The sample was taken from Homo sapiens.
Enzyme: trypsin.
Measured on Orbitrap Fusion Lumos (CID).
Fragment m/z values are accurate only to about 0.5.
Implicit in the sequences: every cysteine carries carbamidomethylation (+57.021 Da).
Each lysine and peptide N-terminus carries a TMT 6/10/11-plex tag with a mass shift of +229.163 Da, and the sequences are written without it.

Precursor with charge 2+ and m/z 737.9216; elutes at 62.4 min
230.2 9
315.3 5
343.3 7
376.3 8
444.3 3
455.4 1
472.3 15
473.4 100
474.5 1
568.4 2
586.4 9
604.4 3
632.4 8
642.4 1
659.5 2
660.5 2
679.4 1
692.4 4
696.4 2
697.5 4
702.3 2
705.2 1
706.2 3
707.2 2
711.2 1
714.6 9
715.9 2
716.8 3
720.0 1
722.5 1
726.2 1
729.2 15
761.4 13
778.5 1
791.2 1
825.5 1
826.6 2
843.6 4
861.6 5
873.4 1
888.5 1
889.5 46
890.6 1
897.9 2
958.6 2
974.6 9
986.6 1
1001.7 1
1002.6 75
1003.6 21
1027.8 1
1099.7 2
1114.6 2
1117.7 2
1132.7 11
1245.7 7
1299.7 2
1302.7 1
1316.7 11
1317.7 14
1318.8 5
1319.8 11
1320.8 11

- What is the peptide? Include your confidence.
  LECEQIPK (firm)

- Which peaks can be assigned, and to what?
  315.3: a1
343.3: b1
376.3: y1
444.3: a2
472.3: b2
473.4: y2
474.5: y2 13C
586.4: y3
604.4: a3
632.4: b3
696.4: y4-H2O
697.5: y4-NH3
714.6: y4
729.2: precursor-H2O(2+)
761.4: b4
826.6: y5-NH3
843.6: y5
861.6: a5
889.5: b5
890.6: b5 13C
974.6: a6
1002.6: b6
1003.6: y6
1132.7: y7

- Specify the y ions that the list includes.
  y1, y2, y3, y4, y5, y6 and y7.

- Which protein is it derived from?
  Zinc finger CCCH domain-containing protein 8 (ZC3H8, Q8N5P1), residues 44 to 51.

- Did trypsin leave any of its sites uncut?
  Zero missed sites.